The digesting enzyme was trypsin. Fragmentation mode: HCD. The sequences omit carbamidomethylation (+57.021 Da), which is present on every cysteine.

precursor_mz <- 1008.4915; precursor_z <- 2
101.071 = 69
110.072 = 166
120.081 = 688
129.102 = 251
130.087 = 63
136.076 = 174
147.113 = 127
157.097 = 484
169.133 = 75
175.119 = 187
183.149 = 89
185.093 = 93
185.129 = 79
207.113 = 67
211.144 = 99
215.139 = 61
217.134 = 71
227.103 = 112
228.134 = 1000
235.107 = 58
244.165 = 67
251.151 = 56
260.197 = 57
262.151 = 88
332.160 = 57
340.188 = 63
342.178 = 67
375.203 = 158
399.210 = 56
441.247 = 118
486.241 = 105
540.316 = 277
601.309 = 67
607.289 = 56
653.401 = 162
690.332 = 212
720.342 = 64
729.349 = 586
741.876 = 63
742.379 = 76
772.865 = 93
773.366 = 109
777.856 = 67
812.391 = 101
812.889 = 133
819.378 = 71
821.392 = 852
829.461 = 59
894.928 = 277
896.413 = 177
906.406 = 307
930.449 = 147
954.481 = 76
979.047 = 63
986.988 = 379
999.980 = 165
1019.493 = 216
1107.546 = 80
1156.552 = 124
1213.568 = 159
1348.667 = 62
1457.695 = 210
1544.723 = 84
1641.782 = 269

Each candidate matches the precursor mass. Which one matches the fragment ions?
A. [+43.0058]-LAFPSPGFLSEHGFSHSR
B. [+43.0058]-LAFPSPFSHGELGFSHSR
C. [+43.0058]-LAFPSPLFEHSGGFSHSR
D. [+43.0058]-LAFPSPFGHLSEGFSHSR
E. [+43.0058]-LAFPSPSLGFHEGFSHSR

Answer: D ([+43.0058]-LAFPSPFGHLSEGFSHSR). How many b and y ions does each candidate match? 17 for A, 18 for B, 16 for C, 22 for D and 17 for E.

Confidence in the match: 0.99
Peaks accounted for: 228.134 is b2, 821.392 is y15(2+), 120.081 is immonium F, 729.349 is y13(2+), 157.097 is b1, 906.406 is y8, 894.928 is y16(2+), 1641.782 is y15, 129.102 is a1, 1019.493 is y9, 690.332 is y6, 1457.695 is y13, 175.119 is y1, 110.072 is immonium H, 999.980 is precursor-NH3(2+), 1213.568 is y11, 375.203 is b3, 930.449 is y17(2+), 812.889 is y15-H2O(2+) 13C, 1156.552 is y10, 773.366 is y14(2+) 13C, 486.241 is y4, 812.391 is y15-H2O(2+), 185.093 is internal-PS, 772.865 is y14(2+), 262.151 is y2, 1544.723 is y14, 819.378 is y7, 207.113 is internal-FS-CO, 720.342 is y13-H2O(2+), 235.107 is internal-FS, 332.160 is internal-FPS, 399.210 is y3, 607.289 is y11(2+), 251.151 is internal-HL